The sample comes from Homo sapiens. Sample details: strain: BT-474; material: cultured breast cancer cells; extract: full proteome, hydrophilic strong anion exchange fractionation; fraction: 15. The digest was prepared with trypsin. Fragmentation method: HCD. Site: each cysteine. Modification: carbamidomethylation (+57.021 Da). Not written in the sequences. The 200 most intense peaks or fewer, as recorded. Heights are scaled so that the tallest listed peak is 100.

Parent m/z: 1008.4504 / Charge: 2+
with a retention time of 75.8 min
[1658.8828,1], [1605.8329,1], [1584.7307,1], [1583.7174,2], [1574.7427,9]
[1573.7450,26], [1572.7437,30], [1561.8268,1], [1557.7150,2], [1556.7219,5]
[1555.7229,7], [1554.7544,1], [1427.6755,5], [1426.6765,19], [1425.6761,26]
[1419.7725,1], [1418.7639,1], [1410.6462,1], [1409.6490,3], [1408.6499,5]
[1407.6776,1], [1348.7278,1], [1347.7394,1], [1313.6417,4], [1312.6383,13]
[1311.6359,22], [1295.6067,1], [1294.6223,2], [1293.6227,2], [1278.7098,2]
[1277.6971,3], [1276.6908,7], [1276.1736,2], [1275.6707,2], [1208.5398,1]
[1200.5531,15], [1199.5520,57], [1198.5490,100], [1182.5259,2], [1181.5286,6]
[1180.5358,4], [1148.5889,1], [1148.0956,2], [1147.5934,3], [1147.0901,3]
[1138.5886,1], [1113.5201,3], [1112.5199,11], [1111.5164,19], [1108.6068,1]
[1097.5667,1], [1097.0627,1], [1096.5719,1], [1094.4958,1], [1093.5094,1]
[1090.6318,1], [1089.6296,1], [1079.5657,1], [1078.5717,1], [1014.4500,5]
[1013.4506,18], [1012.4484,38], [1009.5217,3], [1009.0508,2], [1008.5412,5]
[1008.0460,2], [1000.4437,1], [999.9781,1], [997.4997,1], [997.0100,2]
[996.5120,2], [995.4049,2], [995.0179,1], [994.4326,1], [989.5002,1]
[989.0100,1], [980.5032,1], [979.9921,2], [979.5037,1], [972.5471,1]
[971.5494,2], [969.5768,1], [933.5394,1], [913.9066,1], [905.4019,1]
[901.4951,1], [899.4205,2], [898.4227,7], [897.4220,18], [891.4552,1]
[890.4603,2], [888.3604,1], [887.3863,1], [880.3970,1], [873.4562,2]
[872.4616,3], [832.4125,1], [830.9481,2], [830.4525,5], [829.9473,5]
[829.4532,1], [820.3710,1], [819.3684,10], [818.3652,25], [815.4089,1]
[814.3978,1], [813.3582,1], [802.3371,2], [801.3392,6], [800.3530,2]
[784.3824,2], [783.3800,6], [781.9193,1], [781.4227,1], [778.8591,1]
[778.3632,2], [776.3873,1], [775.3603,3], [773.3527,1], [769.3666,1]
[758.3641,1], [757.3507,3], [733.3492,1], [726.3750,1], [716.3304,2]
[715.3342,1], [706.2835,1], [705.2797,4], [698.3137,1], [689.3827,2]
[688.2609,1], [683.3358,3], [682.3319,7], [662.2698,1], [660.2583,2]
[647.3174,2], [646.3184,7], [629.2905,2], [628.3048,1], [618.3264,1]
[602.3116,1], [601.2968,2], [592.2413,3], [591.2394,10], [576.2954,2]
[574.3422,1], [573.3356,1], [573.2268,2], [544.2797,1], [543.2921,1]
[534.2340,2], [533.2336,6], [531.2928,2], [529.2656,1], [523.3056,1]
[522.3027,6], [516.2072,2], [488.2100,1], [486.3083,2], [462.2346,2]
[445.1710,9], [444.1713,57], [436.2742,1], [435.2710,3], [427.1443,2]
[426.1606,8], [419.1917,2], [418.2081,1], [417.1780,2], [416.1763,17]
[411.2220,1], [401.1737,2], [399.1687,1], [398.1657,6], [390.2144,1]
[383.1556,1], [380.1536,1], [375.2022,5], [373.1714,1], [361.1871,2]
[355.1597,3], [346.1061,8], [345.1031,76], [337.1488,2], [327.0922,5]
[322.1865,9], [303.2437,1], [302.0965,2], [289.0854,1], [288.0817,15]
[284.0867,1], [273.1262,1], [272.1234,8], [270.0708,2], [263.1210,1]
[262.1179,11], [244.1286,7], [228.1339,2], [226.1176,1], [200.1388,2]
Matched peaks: 322.1865 is y2 +FR, 435.2710 is y3 +L, 522.3027 is y4 +S, 682.3319 is y5 +C, 783.3800 is y6 +T, 897.4220 is y7 +N, 1012.4484 is y8 +D, 1111.5164 is y9 +V, 1198.5490 is y10 +S, 1311.6359 is y11 +I, 1425.6761 is y12 +N, 1572.7437 is y13 +F, 288.0817 is b2 +[+43.0058]-ED, 345.1031 is b3 +G, 444.1713 is b4 +V, 591.2394 is b5 +F, 705.2797 is b6 +N, 818.3652 is b7 +I, 905.4019 is b8 +S, 880.3970 is y7-NH3, 994.4326 is y8-H2O, 1093.5094 is y9-H2O, 1094.4958 is y9-NH3, 1180.5358 is y10-H2O, 1181.5286 is y10-NH3, 1293.6227 is y11-H2O, 1408.6499 is y12-NH3, 1555.7229 is y13-NH3, 778.3632 is y13-NH3++, 270.0708 is b2-H2O, 327.0922 is b3-H2O, 426.1606 is b4-H2O, 573.2268 is b5-H2O, 688.2609 is b6-NH3, 800.3530 is b7-H2O, 801.3392 is b7-NH3, 887.3863 is b8-H2O, 416.1763 is a4, 200.1388 is int. NI-CO, 228.1339 is int. NI, 262.1179 is int. FN, 272.1234 is int. DGV, 361.1871 is int. VFN, 375.2022 is int. FNI, 418.2081 is int. GVFN, 419.1917 is int. DGVF, 462.2346 is int. FNIS, 263.1210 is int. FN 13C, 273.1262 is int. DGV 13C, 289.0854 is b2 13C, 346.1061 is b3 13C, 417.1780 is a4 13C, 436.2742 is y3 13C, 445.1710 is b4 13C, 523.3056 is y4 13C, 592.2413 is b5 13C, 683.3358 is y5 13C, 706.2835 is b6 13C, 778.8591 is y13-NH3++ 13C, 784.3824 is y6 13C, 802.3371 is b7-NH3 13C, 819.3684 is b7 13C, 820.3710 is b7 13C2, 898.4227 is y7 13C, 899.4205 is y7 13C2, 1013.4506 is y8 13C, 1014.4500 is y8 13C2, 1112.5199 is y9 13C, 1113.5201 is y9 13C2, 1182.5259 is y10-NH3 13C, 1199.5520 is y10 13C, 1200.5531 is y10 13C2, 1294.6223 is y11-H2O 13C, 1312.6383 is y11 13C, 1313.6417 is y11 13C2, 1409.6490 is y12-NH3 13C, 1410.6462 is y12-NH3 13C2, 1426.6765 is y12 13C, 1427.6755 is y12 13C2, 1556.7219 is y13-NH3 13C, 1557.7150 is y13-NH3 13C2, 1573.7450 is y13 13C, 1574.7427 is y13 13C2
Potential peptides:
1) [+43.0058]-EDGVFNISVDNTCSLFR (prob. 90%)
Modified residues: carbamylation on the N-terminus; Formula: C85H130N24O31S; Calculated monoisotopic mass: 2014.9055 Da; Precursor error: -9.5 ppm; Matched intensity: 80%; Bonds covered: 14 of 16; Organism: Homo sapiens